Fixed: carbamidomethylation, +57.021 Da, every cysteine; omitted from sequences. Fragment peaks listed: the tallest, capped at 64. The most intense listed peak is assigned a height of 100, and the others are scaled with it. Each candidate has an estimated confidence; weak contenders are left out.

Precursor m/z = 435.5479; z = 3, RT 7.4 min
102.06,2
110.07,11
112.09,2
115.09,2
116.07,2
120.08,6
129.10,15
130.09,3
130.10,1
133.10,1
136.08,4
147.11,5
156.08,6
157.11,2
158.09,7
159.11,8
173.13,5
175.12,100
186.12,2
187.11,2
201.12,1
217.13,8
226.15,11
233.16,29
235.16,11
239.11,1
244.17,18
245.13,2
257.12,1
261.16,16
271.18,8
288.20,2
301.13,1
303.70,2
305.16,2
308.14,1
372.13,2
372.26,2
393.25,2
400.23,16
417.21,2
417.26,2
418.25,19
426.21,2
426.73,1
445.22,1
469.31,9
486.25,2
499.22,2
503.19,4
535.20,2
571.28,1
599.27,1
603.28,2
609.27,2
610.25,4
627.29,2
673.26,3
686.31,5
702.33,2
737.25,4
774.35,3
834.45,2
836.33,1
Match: VSM[Oxidation]HYSDPKPK
Confidence in the match: 99%
Formula: C57H89N15O18S
Monoisotopic mass: 1303.6231 Da
Precursor mass error: -0.9 ppm
Share of listed intensity explained: 26%
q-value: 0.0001
Protein: RNA-binding protein 10 (RBM10, P98175)
Protein positions: 202-212
Organism: Homo sapiens
Measured neutral mass: 1303.622 Da
Order not shown by the fragments: H4-D7
Annotation:
147.11	y(1)
244.17	y(2)
372.26	y(3)
469.31	y(4)
235.16	y(4)^2
486.25	y(8)^2
603.28	y(10)^2
187.11	b(2)
836.33	b(7)
129.10	y(1)-18
130.09	y(1)-17
226.15	y(2)-18
571.28	y(10)-64^2
159.11	a(2)
110.07	imm(H)
136.08	imm(Y)

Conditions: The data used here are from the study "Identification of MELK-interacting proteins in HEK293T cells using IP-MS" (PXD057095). Origin (species): Homo sapiens. Sample details: strain: HEK293T; material: cell lysate; extract: anti-FLAG immunoprecipitate, 3×FLAG peptide eluate; time: 48 h after transfection. Proteolysis was carried out with trypsin. The spectra come from Q Exactive HF, and fragmentation was by HCD.